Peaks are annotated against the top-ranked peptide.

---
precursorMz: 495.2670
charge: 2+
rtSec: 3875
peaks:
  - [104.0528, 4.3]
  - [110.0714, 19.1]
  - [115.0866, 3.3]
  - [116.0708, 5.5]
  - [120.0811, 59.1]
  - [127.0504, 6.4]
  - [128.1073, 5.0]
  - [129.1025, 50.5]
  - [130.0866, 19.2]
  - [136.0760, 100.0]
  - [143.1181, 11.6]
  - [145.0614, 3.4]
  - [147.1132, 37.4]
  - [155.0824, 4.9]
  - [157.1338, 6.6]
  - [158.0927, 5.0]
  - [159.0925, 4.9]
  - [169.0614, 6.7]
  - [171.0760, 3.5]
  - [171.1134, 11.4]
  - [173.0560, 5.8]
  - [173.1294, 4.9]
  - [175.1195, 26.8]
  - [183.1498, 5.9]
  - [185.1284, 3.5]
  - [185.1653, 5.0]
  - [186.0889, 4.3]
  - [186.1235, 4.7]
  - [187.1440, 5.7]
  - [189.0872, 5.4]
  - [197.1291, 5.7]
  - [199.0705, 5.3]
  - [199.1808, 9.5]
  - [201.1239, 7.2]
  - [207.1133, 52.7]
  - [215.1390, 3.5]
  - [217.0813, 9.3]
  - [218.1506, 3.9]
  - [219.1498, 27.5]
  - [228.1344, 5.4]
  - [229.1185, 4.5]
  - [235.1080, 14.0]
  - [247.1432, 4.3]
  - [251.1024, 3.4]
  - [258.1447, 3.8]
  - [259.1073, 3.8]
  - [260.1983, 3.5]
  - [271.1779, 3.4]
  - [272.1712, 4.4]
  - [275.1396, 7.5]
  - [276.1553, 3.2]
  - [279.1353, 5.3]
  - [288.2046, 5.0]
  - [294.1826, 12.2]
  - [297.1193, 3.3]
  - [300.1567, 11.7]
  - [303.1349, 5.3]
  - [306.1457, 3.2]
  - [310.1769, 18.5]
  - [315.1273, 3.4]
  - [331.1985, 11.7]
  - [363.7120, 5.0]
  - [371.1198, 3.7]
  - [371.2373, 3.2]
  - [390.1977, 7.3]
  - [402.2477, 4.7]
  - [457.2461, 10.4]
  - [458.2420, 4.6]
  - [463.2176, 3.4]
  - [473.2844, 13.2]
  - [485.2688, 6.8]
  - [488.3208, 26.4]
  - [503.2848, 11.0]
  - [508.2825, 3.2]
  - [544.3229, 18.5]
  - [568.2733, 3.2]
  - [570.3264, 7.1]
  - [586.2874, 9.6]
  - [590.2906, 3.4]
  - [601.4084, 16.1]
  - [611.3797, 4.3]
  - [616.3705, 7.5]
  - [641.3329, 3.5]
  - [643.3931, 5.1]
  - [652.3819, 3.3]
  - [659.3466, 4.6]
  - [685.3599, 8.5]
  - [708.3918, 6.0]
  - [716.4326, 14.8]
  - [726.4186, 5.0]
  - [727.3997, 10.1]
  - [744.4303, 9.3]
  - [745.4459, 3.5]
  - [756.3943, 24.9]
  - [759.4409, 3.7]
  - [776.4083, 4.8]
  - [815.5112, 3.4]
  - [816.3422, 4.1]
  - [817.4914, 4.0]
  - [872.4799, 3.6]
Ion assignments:
m/z 145.0614: a2
m/z 158.0927: y1-17
m/z 173.0560: b2
m/z 175.1195: y1
m/z 271.1779: y2-17
m/z 288.2046: y2
m/z 371.1198: b4-18
m/z 458.2420: y8-17(2+)
m/z 488.3208: y4
m/z 601.4084: y5
m/z 716.4326: y6
Interpretation: GDTDISLIR
Posterior probability: 0.90
Could also be: none close
Chemical formula: C41H72N12O16
Monoisotopic mass: 988.5189 Da
Mass error: +0.5 ppm
Intensity explained: 11%
Cleavages seen: 6 of 8
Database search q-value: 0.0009
Looks chimeric with: AYAVEYFK, 2+, precursor 495.75. Ions: y1 147.1132, b2 235.1080, y2 294.1826, b3 306.1457, y3 457.2461, y4 586.2874, y5 685.3599, y6 756.3943

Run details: Species: Bombyx mori. Sample conditions: material: whole animal; time: pupa, day 3 post-pupation; stage: pupa. The digesting enzyme was trypsin. Peptides were fragmented with HCD and the spectra were recorded on Orbitrap Exploris 480.